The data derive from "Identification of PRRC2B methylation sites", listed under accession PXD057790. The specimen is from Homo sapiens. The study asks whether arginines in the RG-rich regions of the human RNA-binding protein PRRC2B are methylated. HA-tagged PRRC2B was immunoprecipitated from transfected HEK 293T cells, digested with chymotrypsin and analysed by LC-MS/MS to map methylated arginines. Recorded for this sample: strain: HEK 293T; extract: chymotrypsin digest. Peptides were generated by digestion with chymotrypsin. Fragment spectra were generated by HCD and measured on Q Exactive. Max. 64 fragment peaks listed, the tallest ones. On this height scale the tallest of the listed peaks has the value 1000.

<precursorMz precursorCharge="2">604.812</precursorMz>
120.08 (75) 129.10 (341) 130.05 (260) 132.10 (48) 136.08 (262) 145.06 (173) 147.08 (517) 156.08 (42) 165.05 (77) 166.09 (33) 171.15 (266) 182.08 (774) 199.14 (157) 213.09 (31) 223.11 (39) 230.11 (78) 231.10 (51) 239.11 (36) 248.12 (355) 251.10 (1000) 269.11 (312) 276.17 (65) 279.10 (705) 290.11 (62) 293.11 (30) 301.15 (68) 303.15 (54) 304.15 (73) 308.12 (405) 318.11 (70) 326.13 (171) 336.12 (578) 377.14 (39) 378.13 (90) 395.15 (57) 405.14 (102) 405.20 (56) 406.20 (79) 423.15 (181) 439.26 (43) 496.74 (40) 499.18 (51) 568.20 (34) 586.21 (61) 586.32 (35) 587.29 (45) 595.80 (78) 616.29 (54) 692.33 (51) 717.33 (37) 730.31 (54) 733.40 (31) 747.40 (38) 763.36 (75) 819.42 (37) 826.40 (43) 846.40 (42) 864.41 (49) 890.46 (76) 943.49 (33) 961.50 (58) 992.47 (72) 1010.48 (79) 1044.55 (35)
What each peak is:
- y(1), 147.08
- y(2), 248.12
- y(9), 1010.48
- b(2), 199.14
- b(7), 819.42
- b(8), 890.46
- b(9), 961.50
- y(1)-NH3, 130.05
- y(2)-H2O, 230.11
- y(2)-NH3, 231.10
- y(3)-H2O, 301.15
- y(9)-H2O, 992.47
- y(9)-H2O 2+, 496.74
- b(5)-NH3, 586.32
- b(9)-H2O, 943.49
- a(2), 171.15
- parent-H2O 2+, 595.80
- imm. F, 120.08
Ranking:
  VVFKEESAATQ [very high, 99%]
PTMs: none
Formula: C53H85N13O19
Explained intensity: 26%
Bond coverage: 5 of 10
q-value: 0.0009
Protein: RNA-binding protein 34 (RBM34, P42696)
Taxon: Homo sapiens
Precursor neutral mass: 1207.609 Da
Termini: one end was not made by the enzyme